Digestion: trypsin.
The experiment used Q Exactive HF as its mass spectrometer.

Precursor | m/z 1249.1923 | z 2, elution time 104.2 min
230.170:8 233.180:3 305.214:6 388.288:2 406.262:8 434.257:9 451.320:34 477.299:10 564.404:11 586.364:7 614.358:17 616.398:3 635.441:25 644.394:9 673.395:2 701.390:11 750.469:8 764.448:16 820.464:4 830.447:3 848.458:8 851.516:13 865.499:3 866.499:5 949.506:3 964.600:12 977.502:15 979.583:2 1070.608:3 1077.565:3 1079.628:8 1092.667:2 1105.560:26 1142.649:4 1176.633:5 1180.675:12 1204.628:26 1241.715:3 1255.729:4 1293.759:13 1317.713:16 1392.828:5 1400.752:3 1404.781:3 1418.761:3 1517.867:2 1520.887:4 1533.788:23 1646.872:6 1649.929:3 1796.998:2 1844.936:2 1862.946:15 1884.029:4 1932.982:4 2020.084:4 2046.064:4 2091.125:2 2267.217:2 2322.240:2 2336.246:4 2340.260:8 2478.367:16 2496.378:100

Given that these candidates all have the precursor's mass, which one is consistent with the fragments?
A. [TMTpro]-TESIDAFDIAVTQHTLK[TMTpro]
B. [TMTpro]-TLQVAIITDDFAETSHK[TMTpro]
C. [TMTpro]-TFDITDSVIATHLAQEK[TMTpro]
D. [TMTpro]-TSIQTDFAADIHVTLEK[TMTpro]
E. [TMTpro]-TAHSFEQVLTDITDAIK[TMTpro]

It is E, [TMTpro]-TAHSFEQVLTDITDAIK[TMTpro].

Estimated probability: 99%
Ion assignments:
y1	451.32
y2	564.40
y3	635.44
y4	750.47
y5	851.52
y6	964.60
y7	1079.63
y8	1180.68
y9	1293.76
y10	1392.83
y11	1520.89
y12	1649.93
y13	1797.00
y14	1884.03
b1	406.26
b2	477.30
b3	614.36
b4	701.39
b5	848.46
b6	977.50
b7	1105.56
b8	1204.63
b9	1317.71
b10	1418.76
b11	1533.79
b12	1646.87
b14	1862.95
b5-18	830.45
b10-18	1400.75
b14-18	1844.94
a3	586.36
a4	673.40
a5	820.46
a6	949.51
a7	1077.57
a8	1176.63
whole tag	305.21